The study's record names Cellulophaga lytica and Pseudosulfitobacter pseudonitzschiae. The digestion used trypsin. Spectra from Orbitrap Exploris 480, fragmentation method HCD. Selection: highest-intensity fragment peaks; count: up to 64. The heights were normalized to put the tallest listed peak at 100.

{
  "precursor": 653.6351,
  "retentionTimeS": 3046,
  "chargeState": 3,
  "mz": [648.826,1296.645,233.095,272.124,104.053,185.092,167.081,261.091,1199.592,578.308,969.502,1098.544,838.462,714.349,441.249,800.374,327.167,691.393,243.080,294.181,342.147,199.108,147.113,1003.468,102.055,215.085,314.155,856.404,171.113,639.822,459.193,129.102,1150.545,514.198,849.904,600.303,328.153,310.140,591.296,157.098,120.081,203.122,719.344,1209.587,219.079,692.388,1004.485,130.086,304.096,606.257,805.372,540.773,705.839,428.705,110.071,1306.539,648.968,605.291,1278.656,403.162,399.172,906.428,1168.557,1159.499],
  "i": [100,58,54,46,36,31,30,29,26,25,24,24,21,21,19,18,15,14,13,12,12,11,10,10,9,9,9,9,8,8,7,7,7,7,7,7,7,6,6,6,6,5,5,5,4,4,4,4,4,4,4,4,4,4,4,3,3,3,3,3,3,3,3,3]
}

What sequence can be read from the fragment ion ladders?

The precursor at m/z 653.6351 with charge 3+ has a neutral mass of 1957.883 Da.

y ions: C-terminus first, starting mass water plus a proton (19.018):
y1 147.113: +128.095 = K
y2 294.181: +147.068 = F
y3 441.249: +147.068 = F
y4 578.308: +137.059 = H
y5 691.393: +113.085 = L/I
y6 838.462: +147.069 = F
y7 969.502: +131.040 = M
y8 1098.544: +129.042 = E
y9 1199.592: +101.048 = T
y10 1296.645: +97.053 = P
Step from the final y ion to the whole peptide (MH+): 662.25 = unidentified residues

So far the sequence reads <662.25>PTEMFLHFFK, with masses in place of the unread parts. Each L may be isoleucine.

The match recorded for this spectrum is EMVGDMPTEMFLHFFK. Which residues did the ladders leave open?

662.25: EMVGDM, 662.240 by calculation
Whole peptide: calculated 1957.878 Da, measured 1957.883.

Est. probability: 0.99
Ions assigned:
- y10^2+, 648.826
- y10, 1296.645
- a2, 233.095
- internal VGD, 272.124
- M immonium, 104.053
- b2, 261.091
- y9, 1199.592
- y4, 578.308
- y7, 969.502
- y8, 1098.544
- y6, 838.462
- y11^2+, 714.349
- y3, 441.249
- y13^2+, 800.374
- y5, 691.393
- b2-H2O, 243.080
- y2, 294.181
- b3-H2O, 342.147
- internal PT, 199.108
- y1, 147.113
- a1, 102.055
- internal PT-CO, 171.113
- y10-H2O^2+, 639.822
- internal MPTE, 459.193
- y1-H2O, 129.102
- b5-H2O, 514.198
- y14^2+, 849.904
- y9^2+, 600.303
- internal PTE, 328.153
- internal PTE-H2O, 310.140
- y9-H2O^2+, 591.296
- internal VG, 157.098
- F immonium, 120.081
- internal PTEMFL, 719.344
- y1-NH3, 130.086
- internal GDM, 304.096
- internal PTEMF, 606.257
- y8-H2O^2+, 540.773
- y11-NH3^2+, 705.839
- H immonium, 110.071
- internal MVGD, 403.162
- b4-H2O, 399.172
- y15-H2O^2+, 906.428